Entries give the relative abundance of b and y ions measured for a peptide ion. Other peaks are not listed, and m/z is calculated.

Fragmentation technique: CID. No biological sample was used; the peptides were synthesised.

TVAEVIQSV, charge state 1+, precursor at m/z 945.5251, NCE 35
272.1605	6	b3
333.1768	31	y3
401.2031	95	b4
446.2609	96	y4
500.2715	405	b5
545.3293	61	y5
613.3555	677	b6
674.3719	70	y6
741.4141	658	b7
745.4091	156	y7
828.4462	999	b8
844.4775	2	y8

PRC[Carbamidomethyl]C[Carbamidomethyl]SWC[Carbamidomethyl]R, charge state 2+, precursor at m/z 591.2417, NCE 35
175.1190	86	y1
254.1611	304	b2
304.6341	24	y4^2
331.1309	28	b5^2
335.1496	84	y2
414.1918	82	b3
424.1705	75	b6^2
464.6648	33	y6^2
504.1859	283	b7^2
521.2289	304	y3
542.7153	929	y7^2
574.2225	452	b4
608.2609	241	y4
661.2545	213	b5
768.2916	242	y5
847.3338	565	b6
928.3223	999	y6
1007.3644	286	b7

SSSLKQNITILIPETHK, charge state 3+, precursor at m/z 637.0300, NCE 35
193.1133	1	y3^2
252.1448	2	b5^2
257.6346	5	y4^2
262.1034	8	b3
284.1717	14	y2
306.1610	23	y5^2
316.1741	3	b6^2
362.7030	37	y6^2
373.1956	17	b7^2
375.1874	17	b4
385.2194	26	y3
419.2451	26	y7^2
429.7376	26	b8^2
475.7871	41	y8^2
480.2614	167	b9^2
503.2824	40	b5
514.2620	102	y4
526.3110	53	y9^2
536.8035	281	b10^2
593.3455	488	b11^2
611.3148	999	y5
649.8876	43	b12^2
698.4139	36	b13^2
724.3988	340	y6
745.3839	73	b7
813.4590	27	b15^2
824.4932	38	y14^2
837.4828	360	y7
858.4680	103	b8
868.0093	40	y15^2
881.9885	29	b16^2
911.5253	10	y16^2
950.5670	102	y8
959.5156	97	b9
1051.6146	70	y9
1072.5997	87	b10
1185.6837	59	b11
1298.7678	15	b12
1406.8002	1	y12
1524.8632	1	b14

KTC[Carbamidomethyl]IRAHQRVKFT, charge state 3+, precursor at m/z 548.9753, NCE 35
198.1181	2	y3^2
230.1499	10	b2
252.1360	1	b4^2
267.1339	15	y2
325.7029	4	y5^2
330.1865	7	b5^2
365.7051	5	b6^2
390.1806	8	b3
395.2289	8	y3
434.2345	26	b7^2
458.2616	10	y7^2
494.2973	45	y4
503.2646	180	b4
571.8307	20	y9^2
576.3144	13	b9^2
625.8486	19	b10^2
628.3727	35	y10^2
650.3984	19	y5
659.3657	11	b5
689.8961	94	b11^2
708.3881	329	y11^2
730.4028	8	b6
758.9119	999	y12^2
763.4302	188	b12^2
778.4570	14	y6
867.4618	5	b7
915.5159	6	y7
986.5530	3	y8
995.5203	3	b8

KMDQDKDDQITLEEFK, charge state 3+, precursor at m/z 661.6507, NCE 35
188.0885	1	b3^2
212.1155	4	y3^2
252.1178	2	b4^2
260.1427	33	b2
294.1812	297	y2
333.1789	2	y5^2
375.1697	116	b3
423.2238	70	y3
431.1922	66	b7^2
440.2448	24	y7^2
488.7057	370	b8^2
503.2282	40	b4
504.2740	39	y8^2
552.2664	193	y4
552.7349	193	b9^2
561.7875	57	y9^2
609.2770	221	b10^2
618.2552	171	b5
619.3010	60	y10^2
659.8008	1	b11^2
665.3505	27	y5
683.3484	79	y11^2
716.3428	79	b12^2
740.8619	47	y12^2
746.3502	86	b6
766.3981	751	y6
780.8641	114	b13^2
804.8912	99	y13^2
845.3854	519	b14^2
861.3771	55	b7
862.4047	438	y14^2
879.4822	290	y7
918.9197	161	b15^2
927.9249	999	y15^2
976.4041	87	b8
1007.5408	161	y8
1104.4626	33	b9
1122.5677	60	y9
1217.5466	26	b10
1237.5947	39	y10
1318.5944	5	b11
1365.6897	9	y11
1431.6785	9	b12
1480.7166	3	y12
1560.7211	2	b13

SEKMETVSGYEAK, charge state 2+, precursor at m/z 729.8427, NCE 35
217.0819	11	b2
218.1499	53	y2
345.1768	124	b3
347.1925	79	y3
377.1925	22	y7^2
403.1917	19	b7^2
475.2184	22	b9^2
476.2173	351	b4
492.2376	16	y9^2
510.2558	54	y4
567.2773	201	y5
605.2599	221	b5
621.8054	815	y11^2
654.3093	636	y6
686.3267	111	y12^2
706.3076	121	b6
753.3777	234	y7
805.3760	190	b7
854.4254	616	y8
892.4081	90	b8
949.4295	26	b9
983.4680	925	y9
1112.4928	73	b10
1114.5085	999	y10
1241.5354	227	b11
1242.6035	179	y11
1312.5725	119	b12

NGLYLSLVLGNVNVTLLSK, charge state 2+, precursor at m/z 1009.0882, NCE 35
285.1557	10	b3
347.2289	34	y3
448.2191	38	b4
460.3130	33	y4
494.2953	2	y9^2
522.8060	1	y10^2
561.3031	167	b5
561.3607	167	y5
579.3481	3	y11^2
648.3351	54	b6
660.4291	35	y6
728.9403	13	y14^2
761.4192	91	b7
774.4720	143	y7
785.4824	74	y15^2
860.4876	266	b8
867.0140	236	y16^2
873.5404	72	y8
923.5560	27	y17^2
973.5717	312	b9
987.5833	224	y9
1030.5931	42	b10
1044.6047	999	y10
1144.6361	49	b11
1157.6888	887	y11
1243.7045	88	b12
1256.7573	584	y12
1357.7474	20	b13
1369.8413	228	y13
1456.8158	386	b14
1456.8734	386	y14
1557.8635	37	b15
1569.9574	125	y15
1670.9476	50	b16
1733.0208	39	y16
1784.0316	55	b17
1871.0637	14	b18
1903.1262	2	y18

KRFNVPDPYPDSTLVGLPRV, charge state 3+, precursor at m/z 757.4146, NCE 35
271.1765	3	y5^2
274.1874	7	y2
285.2033	8	b2
323.1952	7	b5^2
371.2401	189	y3
377.2527	5	y7^2
429.2350	341	b7^2
432.2718	9	b3
471.2926	7	y9^2
477.7614	12	b8^2
484.3242	91	y4
528.8060	23	y10^2
541.3456	659	y5
546.3147	57	b4
559.2931	288	b9^2
577.3324	315	y11^2
607.8195	35	b10^2
640.4141	503	y6
645.3831	216	b5
658.8641	77	y12^2
665.3329	294	b11^2
707.3904	841	y13^2
708.8489	269	b12^2
742.4359	48	b6
753.4981	6	y7
759.3728	4	b13^2
813.4303	202	y15^2
815.9149	459	b14^2
854.5458	93	y8
857.4628	999	b7
862.9645	32	y16^2
865.4490	596	b15^2
893.9598	146	b16^2
941.5778	238	y9
950.5018	264	b17^2
954.5156	24	b8
993.5202	16	y18^2
999.0282	9	b18^2
1056.6047	60	y10
1071.5708	43	y19^2
1077.0787	14	b19^2
1117.5789	381	b9
1153.6576	692	y11
1214.6317	1	b10
1316.7208	12	y12
1329.6586	6	b11
1413.7737	121	y13
1416.6907	8	b12
1517.7383	3	b13
1528.8005	5	y14
1625.8534	2	y15
1630.8224	1	b14

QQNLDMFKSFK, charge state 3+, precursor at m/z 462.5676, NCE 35
147.1128	8	y1
255.1577	24	y4^2
257.1244	10	b2
294.1812	3	y2
328.6920	37	y5^2
371.1674	3	b3
381.2133	42	y3
394.2122	514	y6^2
451.7257	999	y7^2
484.2514	2	b4
503.2448	3	b8^2
508.2677	222	y8^2
509.3082	32	y4
546.7607	1	b9^2
565.2892	405	y9^2
599.2784	28	b5
620.2950	84	b10^2
629.3184	34	y10^2
656.3766	41	y5
730.3188	4	b6
787.4171	12	y6
877.3873	2	b7
902.4440	7	y7
1005.4822	2	b8
1015.5281	1	y8
1092.5143	1	b9

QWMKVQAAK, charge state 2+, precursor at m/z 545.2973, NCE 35
209.1264	37	y4^2
218.1499	32	y2
289.1870	60	y3
315.1452	92	b2
322.7081	13	y6^2
337.1782	12	b5^2
388.2284	156	y7^2
401.2074	38	b6^2
417.2456	999	y4
436.7260	78	b7^2
446.1856	95	b3
472.2446	202	b8^2
481.2680	214	y8^2
516.3140	391	y5
574.2806	79	b4
644.4090	160	y6
673.3490	26	b5
775.4495	373	y7
801.4076	67	b6
872.4447	70	b7
943.4818	300	b8
961.5288	97	y8

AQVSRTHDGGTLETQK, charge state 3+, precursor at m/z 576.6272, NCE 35
200.1030	77	b2
253.1345	6	y4^2
271.6559	1	b5^2
275.1714	9	y2
299.1714	20	b3
309.6765	2	y5^2
322.1797	3	b6^2
360.2003	4	y6^2
376.2191	87	y3
386.2034	10	b4
390.7092	56	b7^2
417.2218	6	y8^2
448.2227	176	b8^2
474.7353	7	y9^2
476.7334	40	b9^2
505.2441	77	b10^2
505.2617	77	y4
542.3045	52	b5
543.2647	48	y10^2
555.7679	213	b11^2
593.7886	14	y11^2
612.3100	31	b12^2
618.3457	55	y5
643.3522	21	b6
671.8391	45	y12^2
676.8313	123	b13^2
715.3552	369	y13^2
719.3934	34	y6
727.3552	38	b14^2
764.8893	999	y14^2
776.4149	38	y7
780.4111	31	b7
791.3844	94	b15^2
828.9186	8	y15^2
833.4363	142	y8
895.4380	9	b8
948.4633	89	y9
952.4595	5	b9
1009.4810	2	b10
1085.5222	2	y10
1110.5287	2	b11
1186.5698	1	y11
1223.6127	1	b12
1352.6553	1	b13
1429.7030	1	y13

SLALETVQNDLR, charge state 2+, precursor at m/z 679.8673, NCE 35
201.1234	42	b2
272.1605	188	b3
288.2030	179	y2
385.2445	146	b4
403.2299	135	y3
423.2274	11	y7^2
487.7487	25	y8^2
514.2871	267	b5
517.2729	533	y4
544.2908	120	y9^2
579.8093	460	y10^2
615.3348	158	b6
636.3513	18	y11^2
645.3315	999	y5
714.4033	224	b7
744.3999	416	y6
842.4618	202	b8
845.4476	859	y7
956.5048	142	b9
974.4902	707	y8
1071.5317	233	b10
1087.5742	185	y9
1158.6113	145	y10
1184.6157	145	b11
1271.6954	8	y11